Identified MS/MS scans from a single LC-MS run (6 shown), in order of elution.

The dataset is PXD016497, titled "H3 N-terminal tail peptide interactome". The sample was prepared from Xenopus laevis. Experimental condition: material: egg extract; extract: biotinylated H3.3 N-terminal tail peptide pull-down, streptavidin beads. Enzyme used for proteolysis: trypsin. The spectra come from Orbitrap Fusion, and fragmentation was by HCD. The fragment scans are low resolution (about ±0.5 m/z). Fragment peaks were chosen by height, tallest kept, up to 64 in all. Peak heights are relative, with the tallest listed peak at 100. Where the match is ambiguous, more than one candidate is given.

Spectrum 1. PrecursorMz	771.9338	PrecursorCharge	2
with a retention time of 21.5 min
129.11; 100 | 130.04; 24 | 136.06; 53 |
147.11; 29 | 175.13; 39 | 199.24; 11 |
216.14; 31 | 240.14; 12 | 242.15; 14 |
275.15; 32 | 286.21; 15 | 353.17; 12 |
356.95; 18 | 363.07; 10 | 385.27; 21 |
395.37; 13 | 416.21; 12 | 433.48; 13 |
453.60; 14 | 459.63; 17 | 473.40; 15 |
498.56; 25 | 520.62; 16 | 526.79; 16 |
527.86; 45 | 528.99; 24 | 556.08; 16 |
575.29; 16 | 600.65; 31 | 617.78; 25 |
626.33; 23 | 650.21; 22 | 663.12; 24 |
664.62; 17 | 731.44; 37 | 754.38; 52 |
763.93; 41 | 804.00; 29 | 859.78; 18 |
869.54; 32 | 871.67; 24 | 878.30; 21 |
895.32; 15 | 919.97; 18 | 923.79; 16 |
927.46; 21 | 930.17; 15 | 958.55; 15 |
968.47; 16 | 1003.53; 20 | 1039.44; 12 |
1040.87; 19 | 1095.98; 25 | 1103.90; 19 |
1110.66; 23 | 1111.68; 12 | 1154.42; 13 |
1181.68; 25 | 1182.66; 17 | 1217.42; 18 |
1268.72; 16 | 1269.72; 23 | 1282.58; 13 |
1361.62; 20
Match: DLDRIAGQVAAASKK (high, 99%)
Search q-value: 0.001; Precursor neutral mass: 1541.853 Da; Residues whose order the peaks leave open: D1-D3, R4-Q8
Annotated peaks: 129.11 (y1-H2O) | 147.11 (y1) | 275.15 (y2) | 575.29 (y6) | 600.65 (y12 2+) | 869.54 (b8) | 968.47 (b9) | 1110.66 (b11) | 1111.68 (b11 isotope) | 1181.68 (b12) | 1182.66 (b12 isotope) | 1268.72 (b13)

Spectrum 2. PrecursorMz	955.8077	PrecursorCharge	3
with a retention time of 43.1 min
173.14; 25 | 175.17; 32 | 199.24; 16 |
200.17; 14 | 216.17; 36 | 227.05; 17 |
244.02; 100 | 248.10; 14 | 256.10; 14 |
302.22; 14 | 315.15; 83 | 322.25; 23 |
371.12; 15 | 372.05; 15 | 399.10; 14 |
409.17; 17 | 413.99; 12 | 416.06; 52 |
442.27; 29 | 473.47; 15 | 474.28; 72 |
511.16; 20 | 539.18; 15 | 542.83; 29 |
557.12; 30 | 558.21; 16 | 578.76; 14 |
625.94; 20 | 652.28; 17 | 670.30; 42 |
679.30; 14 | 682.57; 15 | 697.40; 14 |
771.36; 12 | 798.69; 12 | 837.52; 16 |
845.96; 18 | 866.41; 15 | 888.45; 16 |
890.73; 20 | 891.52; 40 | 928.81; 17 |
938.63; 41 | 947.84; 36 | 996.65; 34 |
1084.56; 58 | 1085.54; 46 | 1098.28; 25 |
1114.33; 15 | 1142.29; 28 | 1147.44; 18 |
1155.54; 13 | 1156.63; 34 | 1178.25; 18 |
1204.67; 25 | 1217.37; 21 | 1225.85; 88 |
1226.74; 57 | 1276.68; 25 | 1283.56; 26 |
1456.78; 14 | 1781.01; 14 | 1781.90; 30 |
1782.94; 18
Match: NEATPASADDIPVETAQAPVNTAKPETK (fairly high, 90%)
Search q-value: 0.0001; Precursor neutral mass: 2864.401 Da; Residues whose order the peaks leave open: N1-E2, P5-S7, A8-D9, P12-A16, P19-V20, N21-K24, P25-E26, T27-K28
Annotated peaks: 216.17 (a2) | 227.05 (b2-NH3) | 244.02 (b2) | 248.10 (y2) | 315.15 (b3) | 399.10 (b4-NH3) | 416.06 (b4) | 474.28 (y4) | 542.83 (y10 2+) | 670.30 (y19 3+) | 888.45 (y8) | 938.63 (y18-H2O 2+) | 947.84 (y18 2+) | 1084.56 (y10) | 1098.28 (y21 2+) | 1155.54 (y11) | 1225.85 (y24 2+) | 1283.56 (y12) | 1781.01 (y17) | 1781.90 (b18) | 1782.94 (b18 isotope)

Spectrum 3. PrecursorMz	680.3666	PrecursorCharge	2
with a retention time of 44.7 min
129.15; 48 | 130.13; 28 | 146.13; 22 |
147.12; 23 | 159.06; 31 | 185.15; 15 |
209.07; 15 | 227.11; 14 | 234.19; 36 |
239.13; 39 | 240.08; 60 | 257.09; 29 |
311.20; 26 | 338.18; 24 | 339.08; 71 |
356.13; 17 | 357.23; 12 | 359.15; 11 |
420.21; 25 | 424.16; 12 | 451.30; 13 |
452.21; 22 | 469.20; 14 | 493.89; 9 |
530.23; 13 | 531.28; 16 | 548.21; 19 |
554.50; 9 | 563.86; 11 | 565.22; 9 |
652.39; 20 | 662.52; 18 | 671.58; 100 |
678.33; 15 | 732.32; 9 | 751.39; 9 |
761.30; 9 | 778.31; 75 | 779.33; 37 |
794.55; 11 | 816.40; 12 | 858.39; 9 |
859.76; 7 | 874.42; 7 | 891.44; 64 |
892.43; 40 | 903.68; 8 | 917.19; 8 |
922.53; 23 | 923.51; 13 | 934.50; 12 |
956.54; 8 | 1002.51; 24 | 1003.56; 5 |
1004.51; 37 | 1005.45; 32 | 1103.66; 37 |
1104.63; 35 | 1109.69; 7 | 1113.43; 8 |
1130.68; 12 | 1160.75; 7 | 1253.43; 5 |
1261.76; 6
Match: QQVILTEQWSK (high, 99%)
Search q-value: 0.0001; Precursor neutral mass: 1358.719 Da; Residues whose order the peaks leave open: T6-E7
Annotated peaks: 129.15 (y1-H2O) | 147.12 (y1) | 159.06 (immonium W) | 234.19 (y2) | 239.13 (b2-H2O) | 240.08 (b2-NH3) | 257.09 (b2) | 338.18 (b3-H2O) | 339.08 (y5 2+ or b3-NH3) | 356.13 (b3) | 420.21 (y3) | 451.30 (b4-H2O) | 452.21 (b4-NH3) | 469.20 (b4) | 493.89 (y8-H2O 2+) | 530.23 (y4-H2O) | 531.28 (y4-NH3) | 548.21 (y4) | 565.22 (b5-NH3) | 671.58 (precursor-H2O 2+) | 761.30 (y6-NH3) | 778.31 (y6) | 779.33 (y6 isotope) | 874.42 (y7-NH3) | 891.44 (y7) | 892.43 (y7 isotope) | 922.53 (b8-H2O) | 1004.51 (y8) | 1103.66 (y9) | 1109.69 (b9-NH3)

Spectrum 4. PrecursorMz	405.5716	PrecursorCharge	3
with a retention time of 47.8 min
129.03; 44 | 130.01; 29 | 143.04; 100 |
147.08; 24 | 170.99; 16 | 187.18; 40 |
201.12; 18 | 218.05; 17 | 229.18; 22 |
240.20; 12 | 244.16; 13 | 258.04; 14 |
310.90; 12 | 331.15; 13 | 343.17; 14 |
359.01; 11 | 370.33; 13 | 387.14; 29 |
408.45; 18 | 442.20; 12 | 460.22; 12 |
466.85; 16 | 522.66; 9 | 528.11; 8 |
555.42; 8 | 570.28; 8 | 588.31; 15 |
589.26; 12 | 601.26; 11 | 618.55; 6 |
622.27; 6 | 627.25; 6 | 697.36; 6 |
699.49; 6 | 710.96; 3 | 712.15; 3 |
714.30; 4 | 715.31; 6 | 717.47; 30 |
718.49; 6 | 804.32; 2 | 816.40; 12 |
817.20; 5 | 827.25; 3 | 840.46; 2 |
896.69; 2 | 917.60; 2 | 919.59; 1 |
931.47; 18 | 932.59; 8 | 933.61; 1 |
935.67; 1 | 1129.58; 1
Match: GLIDVEKELAK (high, 99%)
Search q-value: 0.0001; Precursor neutral mass: 1213.693 Da; Residues whose order the peaks leave open: G1-L2
Annotated peaks: 129.03 (y1-H2O) | 143.04 (a2) | 147.08 (y1) | 170.99 (b2) | 201.12 (y2-NH3) | 218.05 (y2) | 331.15 (y3) | 359.01 (y6 2+) | 442.20 (y4-H2O) | 460.22 (y4) | 522.66 (y9 2+) | 588.31 (y5) | 627.25 (b6) | 717.47 (y6) | 718.49 (y6 isotope) | 816.40 (y7) | 931.47 (y8) | 932.59 (y8 isotope)

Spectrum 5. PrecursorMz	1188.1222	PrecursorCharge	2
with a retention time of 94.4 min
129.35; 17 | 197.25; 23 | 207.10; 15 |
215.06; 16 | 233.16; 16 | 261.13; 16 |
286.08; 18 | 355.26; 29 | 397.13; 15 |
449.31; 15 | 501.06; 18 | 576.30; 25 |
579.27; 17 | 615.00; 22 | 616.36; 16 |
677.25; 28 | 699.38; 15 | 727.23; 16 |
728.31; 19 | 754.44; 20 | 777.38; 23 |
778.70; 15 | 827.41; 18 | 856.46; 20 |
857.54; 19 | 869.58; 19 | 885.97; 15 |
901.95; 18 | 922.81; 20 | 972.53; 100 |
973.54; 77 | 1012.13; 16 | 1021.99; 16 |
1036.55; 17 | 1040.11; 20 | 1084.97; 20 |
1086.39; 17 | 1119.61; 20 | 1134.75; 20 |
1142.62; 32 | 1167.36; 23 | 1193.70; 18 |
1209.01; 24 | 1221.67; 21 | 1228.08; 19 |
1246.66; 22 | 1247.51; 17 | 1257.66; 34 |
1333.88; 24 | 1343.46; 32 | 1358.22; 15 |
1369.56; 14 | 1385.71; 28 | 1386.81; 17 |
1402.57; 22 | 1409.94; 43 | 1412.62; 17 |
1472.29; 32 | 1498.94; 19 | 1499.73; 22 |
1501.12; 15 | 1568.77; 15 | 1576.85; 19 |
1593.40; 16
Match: LLEGDSFDLQDAVPVVTTQTVK (fairly high, 90%)
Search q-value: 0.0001; Precursor neutral mass: 2374.230 Da; Residues whose order the peaks leave open: L1-D8, A12-V13, P14-V16, T18-K22
Annotated peaks: 576.30 (y5) | 677.25 (y6) | 972.53 (y9) | 973.54 (y9 isotope) | 1142.62 (y11) | 1257.66 (y12) | 1385.71 (y13) | 1386.81 (y13 isotope) | 1498.94 (y14)

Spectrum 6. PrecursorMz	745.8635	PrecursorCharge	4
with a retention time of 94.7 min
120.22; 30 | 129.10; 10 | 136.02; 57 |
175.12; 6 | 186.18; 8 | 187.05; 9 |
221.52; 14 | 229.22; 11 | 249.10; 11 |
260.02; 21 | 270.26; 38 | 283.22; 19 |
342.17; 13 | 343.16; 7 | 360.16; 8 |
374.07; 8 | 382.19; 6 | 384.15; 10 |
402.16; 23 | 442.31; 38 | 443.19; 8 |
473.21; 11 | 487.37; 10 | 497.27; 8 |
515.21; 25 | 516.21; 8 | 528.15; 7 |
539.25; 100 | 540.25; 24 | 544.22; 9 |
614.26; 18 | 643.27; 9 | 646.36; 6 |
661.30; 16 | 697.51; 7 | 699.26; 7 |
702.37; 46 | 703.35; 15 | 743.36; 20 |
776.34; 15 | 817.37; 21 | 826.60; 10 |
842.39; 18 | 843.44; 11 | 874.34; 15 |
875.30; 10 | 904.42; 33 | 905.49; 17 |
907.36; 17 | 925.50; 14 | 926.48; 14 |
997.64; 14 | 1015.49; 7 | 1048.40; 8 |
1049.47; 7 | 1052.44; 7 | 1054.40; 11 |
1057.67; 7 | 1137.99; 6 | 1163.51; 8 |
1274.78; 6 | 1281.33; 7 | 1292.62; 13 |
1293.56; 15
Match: SGDAAIVEMIPGKPMCVETFSDYPPLGR (high, 99%)
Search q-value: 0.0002; Precursor neutral mass: 2979.425 Da; Residues whose order the peaks leave open: S1-D3, P11-F20, P25-G27
Annotated peaks: 136.02 (immonium Y) | 175.12 (y1) | 221.52 (y4 2+) | 260.02 (b3) | 270.26 (y5 2+) | 374.07 (a5) | 384.15 (b5-H2O) | 402.16 (b5) | 442.31 (y4) | 443.19 (y4 isotope) | 497.27 (b6-H2O) | 515.21 (b6) | 516.21 (b6 isotope) | 539.25 (y5) | 540.25 (y5 isotope) | 614.26 (b7) | 702.37 (y6) | 703.35 (y6 isotope) | 743.36 (b8) | 817.37 (y7) | 874.34 (b9) | 875.30 (b9 isotope) | 904.42 (y8) | 905.49 (y8 isotope) | 997.64 (y18 2+) | 1054.40 (y19 2+) | 1281.33 (y23-H2O 2+)